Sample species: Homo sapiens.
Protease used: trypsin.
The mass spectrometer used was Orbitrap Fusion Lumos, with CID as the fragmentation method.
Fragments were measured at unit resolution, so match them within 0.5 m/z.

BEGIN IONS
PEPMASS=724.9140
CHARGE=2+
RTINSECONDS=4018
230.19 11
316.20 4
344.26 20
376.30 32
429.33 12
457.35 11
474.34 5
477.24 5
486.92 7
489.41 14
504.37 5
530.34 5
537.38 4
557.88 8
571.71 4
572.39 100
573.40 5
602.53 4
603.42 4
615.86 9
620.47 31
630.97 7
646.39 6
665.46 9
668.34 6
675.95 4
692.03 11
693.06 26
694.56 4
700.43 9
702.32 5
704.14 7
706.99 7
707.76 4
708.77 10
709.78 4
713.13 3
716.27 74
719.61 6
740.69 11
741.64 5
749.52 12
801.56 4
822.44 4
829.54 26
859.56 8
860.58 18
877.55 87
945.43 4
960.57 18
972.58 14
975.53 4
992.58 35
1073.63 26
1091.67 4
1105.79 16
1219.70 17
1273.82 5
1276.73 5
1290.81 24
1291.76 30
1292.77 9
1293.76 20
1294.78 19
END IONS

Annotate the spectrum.
y1 (376.30); y2 (489.41); y3 (620.47); y4 (749.52); y5 (877.55); y6 (992.58); y7 (1105.79); b1 (344.26); b2 (457.35); b3 (572.39); b4 (700.43); b5 (829.54); b6 (960.57); b7 (1073.63); y3-H2O (602.53); y3-NH3 (603.42); y5-H2O (859.56); y5-NH3 (860.58); y6-NH3 (975.53); a1 (316.20); a2 (429.33); a5 (801.56); precursor-H2O^2 (716.27); b3 13C (573.40)

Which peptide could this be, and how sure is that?
[TMT6plex]-NIDQEMLK[TMT6plex], high, 99%